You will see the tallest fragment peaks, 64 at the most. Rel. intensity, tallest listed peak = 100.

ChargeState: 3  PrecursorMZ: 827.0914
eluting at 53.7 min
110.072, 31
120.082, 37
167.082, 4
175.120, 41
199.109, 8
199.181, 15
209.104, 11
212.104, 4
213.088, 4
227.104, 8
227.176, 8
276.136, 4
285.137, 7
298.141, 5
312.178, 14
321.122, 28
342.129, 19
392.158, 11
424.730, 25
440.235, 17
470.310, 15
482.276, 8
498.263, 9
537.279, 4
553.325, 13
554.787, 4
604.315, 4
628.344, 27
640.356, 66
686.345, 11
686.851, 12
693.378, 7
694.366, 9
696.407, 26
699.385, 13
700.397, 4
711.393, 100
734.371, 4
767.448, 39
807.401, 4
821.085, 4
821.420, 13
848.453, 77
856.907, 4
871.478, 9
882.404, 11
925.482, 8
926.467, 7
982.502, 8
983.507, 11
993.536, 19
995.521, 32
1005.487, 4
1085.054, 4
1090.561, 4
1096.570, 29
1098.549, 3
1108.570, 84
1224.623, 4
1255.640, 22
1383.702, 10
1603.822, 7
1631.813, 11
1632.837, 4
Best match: LLSRPEAPEDFQTFHASLQHR (confident, 99%)
Modifications: none
Chemical formula: C110H167N33O33
Theoretical neutral mass: 2478.2404 Da
Error: +4.8 ppm
Intensity explained: 84%
Backbone bonds with an ion: 16 of 20
Observed mass: 2478.252 Da
Interpreted peaks: 175.120 = y_1+ +R, 312.178 = y_2+ +H, 440.235 = y_3+ +Q, 553.325 = y_4+ +L, 640.356 = y_5+ +S, 711.393 = y_6+ +A, 848.453 = y_7+ +H, 424.730 = y_7++, 995.521 = y_8+ +F, 498.263 = y_8++, 1096.570 = y_9+ +T, 1224.623 = y_10+ +Q, 686.345 = y_11++ +F, 856.907 = y_14++ +PED, 1005.487 = y_17++ +PEA, 227.176 = b_2+ +LL, 470.310 = b_4+ +SR, 696.407 = b_6+ +PE, 767.448 = b_7+ +A, 993.536 = b_9+ +PE, 1108.570 = b_10+ +D, 554.787 = b_10++, 1255.640 = b_11+ +F, 1383.702 = b_12+ +Q, 1631.813 = b_14+ +TF, 693.378 = y_6-H2O+, 694.366 = y_6-NH3+, 1090.561 = b_10-H2O+, 734.371 = b_13-NH3++, 807.401 = b_14-H2O++, 199.181 = a_2+, 1603.822 = a_14+, 821.085 = p-H2O+++, 821.420 = p-NH3+++, 199.109 = internal PE-CO, 209.104 = internal HA, 227.104 = internal PE, 276.136 = internal FQ, 285.137 = internal FH, 298.141 = internal PEA, 342.129 = internal PED, 110.072 = imm(H), 120.082 = imm(F), 686.851 = y_11++ isotope

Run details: Organism of origin: Homo sapiens. Fragmentation mode: HCD.